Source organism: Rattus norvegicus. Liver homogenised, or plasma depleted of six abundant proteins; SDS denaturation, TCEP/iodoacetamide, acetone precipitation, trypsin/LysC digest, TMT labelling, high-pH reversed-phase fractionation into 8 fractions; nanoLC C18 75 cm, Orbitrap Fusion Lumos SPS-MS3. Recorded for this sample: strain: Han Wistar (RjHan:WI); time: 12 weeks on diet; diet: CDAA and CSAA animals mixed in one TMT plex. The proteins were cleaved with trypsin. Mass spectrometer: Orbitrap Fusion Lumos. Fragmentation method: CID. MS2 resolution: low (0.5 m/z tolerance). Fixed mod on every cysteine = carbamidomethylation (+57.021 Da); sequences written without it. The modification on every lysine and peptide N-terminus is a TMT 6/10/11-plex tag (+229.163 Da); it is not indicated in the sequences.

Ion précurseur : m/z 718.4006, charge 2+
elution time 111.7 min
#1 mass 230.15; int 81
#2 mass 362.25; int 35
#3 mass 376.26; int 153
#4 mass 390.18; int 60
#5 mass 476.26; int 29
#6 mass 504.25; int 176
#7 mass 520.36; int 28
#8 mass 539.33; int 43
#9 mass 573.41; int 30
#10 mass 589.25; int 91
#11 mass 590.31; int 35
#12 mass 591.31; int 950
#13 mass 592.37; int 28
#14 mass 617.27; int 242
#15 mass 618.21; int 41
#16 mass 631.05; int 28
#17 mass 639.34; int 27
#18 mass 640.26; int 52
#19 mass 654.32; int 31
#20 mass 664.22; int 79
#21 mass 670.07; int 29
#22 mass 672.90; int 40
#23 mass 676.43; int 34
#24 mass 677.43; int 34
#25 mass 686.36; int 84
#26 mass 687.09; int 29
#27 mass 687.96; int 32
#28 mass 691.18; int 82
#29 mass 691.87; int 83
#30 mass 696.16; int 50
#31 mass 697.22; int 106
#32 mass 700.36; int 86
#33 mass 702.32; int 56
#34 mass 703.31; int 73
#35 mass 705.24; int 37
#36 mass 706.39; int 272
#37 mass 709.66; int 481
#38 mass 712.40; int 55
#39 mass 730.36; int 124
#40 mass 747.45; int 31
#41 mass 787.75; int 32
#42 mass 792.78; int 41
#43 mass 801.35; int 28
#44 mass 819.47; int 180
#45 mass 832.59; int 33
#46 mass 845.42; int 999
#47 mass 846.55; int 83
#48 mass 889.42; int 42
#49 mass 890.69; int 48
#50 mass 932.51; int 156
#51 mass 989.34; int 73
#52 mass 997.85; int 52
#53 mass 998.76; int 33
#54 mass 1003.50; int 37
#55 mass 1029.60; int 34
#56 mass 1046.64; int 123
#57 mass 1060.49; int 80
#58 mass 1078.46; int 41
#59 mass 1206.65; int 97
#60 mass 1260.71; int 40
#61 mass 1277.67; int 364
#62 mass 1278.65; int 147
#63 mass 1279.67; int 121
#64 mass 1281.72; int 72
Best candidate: CNLIDSGAK
Chance of being right: 0.99
PTMs: only the fixed ones; Molecular formula: C55[13C]8H108N14[15N]2O19S; Precursor mass error: -2.8 ppm; Protein match: Methylmalonate-semialdehyde/malonate-semialdehyde dehydrogenase [acylating], mitochondrial (Aldh6a1, Q02253); Location: 368-376; Protein's organism: Rattus norvegicus; Termini: one end was not made by the enzyme
Identified fragments: 845.42 b5; 591.31 y4; 709.66 p-H2O^2+; 706.39 y5; 617.27 b3; 819.47 y6; 504.25 b2 or y3; 932.51 y7; 376.26 y1; 730.36 b4; 1046.64 y8; 589.25 a3; 846.55 b5 isotope; 1060.49 b8; 989.34 b7; 390.18 b1; 712.40 b4-H2O; 618.21 b3 isotope; 362.25 a1; 1029.60 y8-NH3; 573.41 y4-H2O; 476.26 a2; 592.37 y4 isotope